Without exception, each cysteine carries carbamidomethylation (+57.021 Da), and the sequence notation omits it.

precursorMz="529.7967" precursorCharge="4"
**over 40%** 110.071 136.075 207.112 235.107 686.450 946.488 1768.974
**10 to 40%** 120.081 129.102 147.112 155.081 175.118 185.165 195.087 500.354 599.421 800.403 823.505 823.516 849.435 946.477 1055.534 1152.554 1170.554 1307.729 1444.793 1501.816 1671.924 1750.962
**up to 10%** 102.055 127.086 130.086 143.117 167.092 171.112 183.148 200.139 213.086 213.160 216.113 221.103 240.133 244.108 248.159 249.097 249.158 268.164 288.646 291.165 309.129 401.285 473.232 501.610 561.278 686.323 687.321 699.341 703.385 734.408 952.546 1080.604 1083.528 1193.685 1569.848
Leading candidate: AYIPGIGHNLQEHSVVLIR (99%)
Elemental formula: C96H154N28O26
Error: -0.6 ppm
Matched intensity: 70%
Backbone bonds with an ion: 15 of 18
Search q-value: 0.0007
Precursor neutral mass: 2115.158 Da
Peaks accounted for:
- y1, 175.118
- y3, 401.285
- y4, 500.354
- y5, 599.421
- y6, 686.450
- y7, 823.516
- y8, 952.546
- y9, 1080.604
- y10, 1193.685
- y11, 1307.729
- y12, 1444.793
- y13, 1501.816
- y15, 1671.924
- y16, 1768.974
- b2, 235.107
- y16-H2O, 1750.962
- b15-NH3²⁺, 800.403
- b16-H2O²⁺, 849.435
- a2, 207.112
- internal PG-CO, 127.086
- internal GI-CO, 143.117
- internal PG, 155.081
- internal GH-CO, 167.092
- internal GI, 171.112
- internal VL-CO, 185.165
- internal GH, 195.087
- internal VL, 213.160
- internal IPG, 268.164
- internal GHN, 309.129
- imm E, 102.055
- imm H, 110.071
- imm Y, 136.075

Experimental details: Proteins were digested with trypsin. Spectra from Q Exactive. The software merged each recognised isotope cluster into one peak at charge 1.